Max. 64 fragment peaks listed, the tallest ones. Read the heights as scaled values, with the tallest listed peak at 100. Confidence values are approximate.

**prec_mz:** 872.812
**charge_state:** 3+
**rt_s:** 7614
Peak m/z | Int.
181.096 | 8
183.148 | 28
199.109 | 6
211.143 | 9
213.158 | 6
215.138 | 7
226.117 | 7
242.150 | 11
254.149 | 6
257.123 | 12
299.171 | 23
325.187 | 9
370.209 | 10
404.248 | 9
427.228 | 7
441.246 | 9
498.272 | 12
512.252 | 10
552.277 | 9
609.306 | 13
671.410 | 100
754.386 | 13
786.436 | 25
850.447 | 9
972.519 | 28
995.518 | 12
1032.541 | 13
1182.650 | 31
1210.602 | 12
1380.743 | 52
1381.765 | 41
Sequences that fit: {"GALGQAANALQQLPTPIWDPVASGLK": "90%"}
Molecular formula: C118H190N32O35; Bonds covered: 12 of 25; Measured neutral mass: 2615.414 Da
What each peak is: {"671.410": "y7", "1380.743": "y13", "1182.650": "y11", "183.148": "internal LP-CO", "972.519": "y9", "786.436": "y8", "299.171": "b4", "754.386": "b9", "609.306": "internal PIWDP", "257.123": "internal QQ", "995.518": "b11", "498.272": "b6", "242.150": "b3", "512.252": "internal PIWD", "370.209": "internal LQQ", "850.447": "b10-NH3", "441.246": "internal ALQQ", "552.277": "b7-NH3", "211.143": "internal LP", "404.248": "y4", "181.096": "internal PT-H2O", "427.228": "b5", "199.109": "internal PT"}

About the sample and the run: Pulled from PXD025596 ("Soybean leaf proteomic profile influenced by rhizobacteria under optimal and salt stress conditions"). The sample was taken from Glycine max. Conditions of this sample: material: leaf; setting: growth chamber, vermiculite; time: 28 days after planting. Digested with trypsin. Spectrometer: Q Exactive HF.